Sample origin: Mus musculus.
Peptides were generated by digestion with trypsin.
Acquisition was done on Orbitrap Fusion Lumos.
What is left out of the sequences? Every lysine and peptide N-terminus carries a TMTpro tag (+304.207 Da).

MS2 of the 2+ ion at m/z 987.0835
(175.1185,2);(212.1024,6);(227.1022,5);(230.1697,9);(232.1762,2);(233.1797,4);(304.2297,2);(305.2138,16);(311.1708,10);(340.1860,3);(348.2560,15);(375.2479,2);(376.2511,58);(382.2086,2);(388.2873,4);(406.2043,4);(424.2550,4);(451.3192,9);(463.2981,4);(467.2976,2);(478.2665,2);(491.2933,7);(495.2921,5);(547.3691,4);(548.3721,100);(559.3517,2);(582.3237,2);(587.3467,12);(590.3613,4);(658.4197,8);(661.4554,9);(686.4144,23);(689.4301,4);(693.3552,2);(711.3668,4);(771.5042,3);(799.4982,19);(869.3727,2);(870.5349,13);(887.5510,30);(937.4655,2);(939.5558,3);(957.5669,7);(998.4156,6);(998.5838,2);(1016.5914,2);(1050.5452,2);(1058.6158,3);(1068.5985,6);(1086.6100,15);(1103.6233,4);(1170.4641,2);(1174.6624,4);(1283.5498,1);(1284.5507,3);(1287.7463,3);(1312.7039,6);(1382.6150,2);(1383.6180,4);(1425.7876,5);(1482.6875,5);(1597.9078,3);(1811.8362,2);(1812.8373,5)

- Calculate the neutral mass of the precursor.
  M = (m/z − 1.00728) × 2 = 1972.152 Da.

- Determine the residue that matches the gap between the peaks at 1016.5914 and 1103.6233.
  A gap of 87.0319 fits serine (S), residue mass 87.0320.

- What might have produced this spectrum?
  APNVLASEPEIPK
Posterior probability: 99%

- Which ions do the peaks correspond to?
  {"548.3721": "y2", "376.2511": "b1", "887.5510": "y5", "686.4144": "b4", "799.4982": "b5", "305.2138": "intact tag", "348.2560": "a1", "1086.6100": "b8", "870.5349": "b6", "587.3467": "b3", "311.1708": "int PNV", "661.4554": "y3", "451.3192": "y1", "658.4197": "a4", "957.5669": "b7", "1312.7039": "b10", "1068.5985": "b8-H2O", "212.1024": "int PN", "227.1022": "int EP", "1425.7876": "b11", "495.2921": "int PNVLA", "1103.6233": "y7", "1174.6624": "y8", "424.2550": "int PNVL", "340.1860": "int PEI", "771.5042": "a5", "1287.7463": "y9", "1597.9078": "y12", "939.5558": "b7-H2O", "1058.6158": "a8", "998.5838": "y6-H2O", "582.3237": "int PNVLAS", "1016.5914": "y6", "559.3517": "a3"}

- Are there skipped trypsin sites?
  None were missed.